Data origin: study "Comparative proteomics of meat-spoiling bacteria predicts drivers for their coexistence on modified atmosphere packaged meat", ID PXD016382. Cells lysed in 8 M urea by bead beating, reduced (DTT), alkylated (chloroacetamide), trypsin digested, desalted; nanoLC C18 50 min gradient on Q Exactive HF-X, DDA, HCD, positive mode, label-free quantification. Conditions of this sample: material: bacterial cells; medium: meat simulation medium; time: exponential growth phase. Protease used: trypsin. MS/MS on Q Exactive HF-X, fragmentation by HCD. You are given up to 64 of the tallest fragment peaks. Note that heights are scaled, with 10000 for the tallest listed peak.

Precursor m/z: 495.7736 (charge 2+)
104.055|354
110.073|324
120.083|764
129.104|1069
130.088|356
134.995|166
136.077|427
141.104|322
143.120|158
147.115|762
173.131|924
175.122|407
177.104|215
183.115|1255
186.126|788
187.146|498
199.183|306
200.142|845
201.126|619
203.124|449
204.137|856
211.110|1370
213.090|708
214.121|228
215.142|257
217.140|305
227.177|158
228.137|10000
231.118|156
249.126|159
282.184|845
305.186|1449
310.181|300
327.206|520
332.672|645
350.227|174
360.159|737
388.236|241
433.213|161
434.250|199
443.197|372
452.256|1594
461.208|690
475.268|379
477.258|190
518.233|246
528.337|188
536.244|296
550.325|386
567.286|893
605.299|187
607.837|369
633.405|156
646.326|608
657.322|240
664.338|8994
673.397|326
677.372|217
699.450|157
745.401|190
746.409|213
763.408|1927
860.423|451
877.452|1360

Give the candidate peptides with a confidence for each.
{"INVPDFTGK": "99%"}

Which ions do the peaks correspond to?
imm. F 120.083, y1-H2O+ 129.104, y1-NH3+ 130.088, y1+ 147.115, y2-H2O+ 186.126, a2+ 200.142, y2+ 204.137, b2-NH3+ 211.110, PD internal 213.090, NV internal 214.121, b2+ 228.137, FT internal 249.126, y3+ 305.186, b3-NH3+ 310.181, b3+ 327.206, y6++ 332.672, PDF internal 360.159, y4-H2O+ 434.250, y4+ 452.256, PDFT internal 461.208, PDFTG internal 518.233, y5+ 567.286, y6-H2O+ 646.326, y6+ 664.338, y7-H2O+ 745.401, y7+ 763.408, y8-NH3+ 860.423, y8+ 877.452

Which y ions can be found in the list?
y1, y2, y3, y4, y5, y6, y7 and y8.